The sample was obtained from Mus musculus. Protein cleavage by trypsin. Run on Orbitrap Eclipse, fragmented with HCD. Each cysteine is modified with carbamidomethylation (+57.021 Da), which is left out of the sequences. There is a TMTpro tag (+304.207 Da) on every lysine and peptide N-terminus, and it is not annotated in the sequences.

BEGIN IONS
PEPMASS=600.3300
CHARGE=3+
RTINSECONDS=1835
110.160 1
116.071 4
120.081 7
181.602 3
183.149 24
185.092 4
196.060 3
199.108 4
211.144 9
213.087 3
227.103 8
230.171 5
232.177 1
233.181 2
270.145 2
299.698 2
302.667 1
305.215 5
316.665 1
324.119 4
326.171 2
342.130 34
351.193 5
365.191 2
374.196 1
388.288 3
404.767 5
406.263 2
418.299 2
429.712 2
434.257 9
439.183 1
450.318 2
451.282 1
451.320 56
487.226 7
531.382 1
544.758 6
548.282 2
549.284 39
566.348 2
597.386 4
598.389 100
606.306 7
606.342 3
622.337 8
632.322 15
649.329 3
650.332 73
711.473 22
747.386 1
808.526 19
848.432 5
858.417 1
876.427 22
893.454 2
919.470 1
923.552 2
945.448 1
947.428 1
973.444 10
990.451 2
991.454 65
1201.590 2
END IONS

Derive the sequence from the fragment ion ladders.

Charge 3+ and m/z 600.3300 put the neutral mass of the precursor at 1797.968 Da.

y ladder (C-terminus first), start = water + proton (19.018):
y1 451.320: +432.302 = K(+304.21)
y2 598.389: +147.069 = F
y3 711.473: +113.084 = L/I
y4 808.526: +97.053 = P
y5 923.552: +115.026 = D
Last y ion to whole peptide (MH+): 875.42 = a stretch of undetermined residues

b series read N-terminus first; origin at a proton (1.007):
b1 434.257: +433.250 = E with the terminal +304.21
b2 549.284: +115.027 = D
b3 650.332: +101.048 = T
b4 747.386: +97.054 = P
b5 876.427: +129.041 = E
b6 991.454: +115.027 = D
b8 1201.590: +210.136 = perhaps L/I + P (order unknown)
Subtract the last b ion from the whole peptide (MH+, less water): 579.37 = perhaps F + K(+304.21) (order unknown)

EDTPEDPLFK is the matched peptide, and its calculated mass is 1797.965 Da. These steps cannot tell L from I.

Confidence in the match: 0.99
Fragment matches:
| m/z | ion |
|---|---|
| 120.081 | Imm-F |
| 183.149 | int PL-28 |
| 185.092 | int DP-28 |
| 199.108 | int TP |
| 211.144 | int PL |
| 213.087 | int DP |
| 227.103 | int PE |
| 299.698 | y2^2+ |
| 305.215 | whole tag |
| 324.119 | int PED-18 |
| 326.171 | int DPL |
| 342.130 | int PED |
| 404.767 | y4^2+ |
| 406.263 | a1 |
| 434.257 | b1 |
| 439.183 | int PEDP |
| 451.320 | y1 |
| 549.284 | b2 |
| 598.389 | y2 |
| 622.337 | a3 |
| 632.322 | b3-18 |
| 650.332 | b3 |
| 711.473 | y3 |
| 747.386 | b4 |
| 808.526 | y4 |
| 848.432 | a5 |
| 858.417 | b5-18 |
| 876.427 | b5 |
| 923.552 | y5 |
| 973.444 | b6-18 |
| 991.454 | b6 |
| 1201.590 | b8 |